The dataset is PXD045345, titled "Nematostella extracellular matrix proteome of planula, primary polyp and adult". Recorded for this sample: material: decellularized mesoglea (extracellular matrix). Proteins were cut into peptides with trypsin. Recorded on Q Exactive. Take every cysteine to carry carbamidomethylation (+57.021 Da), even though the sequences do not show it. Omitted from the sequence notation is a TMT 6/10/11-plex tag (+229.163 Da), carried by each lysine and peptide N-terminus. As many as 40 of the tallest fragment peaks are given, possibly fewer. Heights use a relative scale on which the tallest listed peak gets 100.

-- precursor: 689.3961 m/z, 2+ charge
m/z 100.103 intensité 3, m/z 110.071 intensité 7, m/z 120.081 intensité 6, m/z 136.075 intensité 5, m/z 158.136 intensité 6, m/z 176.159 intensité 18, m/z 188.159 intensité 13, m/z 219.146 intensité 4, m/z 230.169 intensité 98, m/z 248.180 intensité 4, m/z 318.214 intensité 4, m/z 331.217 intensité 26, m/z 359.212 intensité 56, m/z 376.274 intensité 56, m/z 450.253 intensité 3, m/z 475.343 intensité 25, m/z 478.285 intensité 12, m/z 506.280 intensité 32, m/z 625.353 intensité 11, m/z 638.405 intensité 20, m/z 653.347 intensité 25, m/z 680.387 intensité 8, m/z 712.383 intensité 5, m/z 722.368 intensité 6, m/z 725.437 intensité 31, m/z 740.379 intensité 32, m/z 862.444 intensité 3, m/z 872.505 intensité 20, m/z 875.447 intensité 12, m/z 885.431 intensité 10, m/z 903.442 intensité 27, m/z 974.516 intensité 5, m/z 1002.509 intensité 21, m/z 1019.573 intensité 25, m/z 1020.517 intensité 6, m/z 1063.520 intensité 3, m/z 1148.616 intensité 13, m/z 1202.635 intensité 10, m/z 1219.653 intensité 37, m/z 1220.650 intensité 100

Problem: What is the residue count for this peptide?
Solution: 7 residues.

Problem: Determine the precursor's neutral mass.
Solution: By the relation M = (m/z − 1.00728) × 2, M is 1376.778 Da.

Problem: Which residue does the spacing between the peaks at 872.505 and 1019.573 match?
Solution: A gap of 147.068 fits phenylalanine (F), residue mass 147.068.

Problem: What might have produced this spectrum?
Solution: EFFSYVK [firm]

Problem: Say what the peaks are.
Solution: 376.274: y1, 475.343: y2, 638.405: y3, 725.437: y4, 872.505: y5, 1019.573: y6, 359.212: b1, 506.280: b2, 653.347: b3, 740.379: b4, 903.442: b5, 1002.509: b6, 722.368: b4-H2O, 885.431: b5-H2O, 331.217: a1, 478.285: a2, 625.353: a3, 712.383: a4, 875.447: a5, 974.516: a6, 680.387: prec-H2O²⁺, 120.081: imm. F, 136.075: imm. Y, 230.169: cleaved tag

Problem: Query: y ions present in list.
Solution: y1, y2, y3, y4, y5 and y6.

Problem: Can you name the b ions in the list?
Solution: b1, b2, b3, b4, b5 and b6.